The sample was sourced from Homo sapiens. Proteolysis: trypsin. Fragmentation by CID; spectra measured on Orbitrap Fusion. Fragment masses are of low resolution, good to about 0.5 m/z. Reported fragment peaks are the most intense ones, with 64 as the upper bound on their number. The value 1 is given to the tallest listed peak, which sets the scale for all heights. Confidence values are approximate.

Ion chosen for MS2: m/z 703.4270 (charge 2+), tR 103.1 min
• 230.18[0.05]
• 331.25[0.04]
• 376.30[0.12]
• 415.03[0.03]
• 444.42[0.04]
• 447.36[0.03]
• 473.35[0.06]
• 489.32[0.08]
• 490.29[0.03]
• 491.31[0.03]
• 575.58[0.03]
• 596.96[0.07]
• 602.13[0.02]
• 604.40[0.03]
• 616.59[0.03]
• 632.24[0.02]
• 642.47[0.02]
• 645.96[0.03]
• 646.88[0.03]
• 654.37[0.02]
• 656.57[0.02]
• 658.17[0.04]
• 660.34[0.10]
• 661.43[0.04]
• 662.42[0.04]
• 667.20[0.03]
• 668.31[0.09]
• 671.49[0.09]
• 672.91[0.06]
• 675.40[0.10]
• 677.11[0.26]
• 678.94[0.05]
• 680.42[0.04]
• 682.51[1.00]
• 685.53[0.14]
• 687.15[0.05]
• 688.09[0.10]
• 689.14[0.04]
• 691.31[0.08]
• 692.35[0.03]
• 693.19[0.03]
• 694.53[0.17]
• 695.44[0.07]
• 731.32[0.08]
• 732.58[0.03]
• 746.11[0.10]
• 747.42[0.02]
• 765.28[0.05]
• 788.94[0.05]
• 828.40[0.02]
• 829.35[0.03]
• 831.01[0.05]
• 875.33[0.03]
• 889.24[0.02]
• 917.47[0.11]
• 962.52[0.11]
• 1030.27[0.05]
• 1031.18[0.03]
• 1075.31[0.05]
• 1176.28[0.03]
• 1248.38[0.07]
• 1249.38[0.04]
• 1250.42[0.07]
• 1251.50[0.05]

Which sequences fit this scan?
(tmt)-TISEAWIK(tmt)
Confidence: almost certain
Lower-ranked matches: none

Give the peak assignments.
376.30 [y1], 489.32 [y2], 675.40 [y3], 962.52 [y6], 331.25 [b1], 660.34 [b4], 731.32 [b5], 917.47 [b6], 694.53 [parent-H2O^2], 490.29 [y2 isotope], 661.43 [b4 isotope]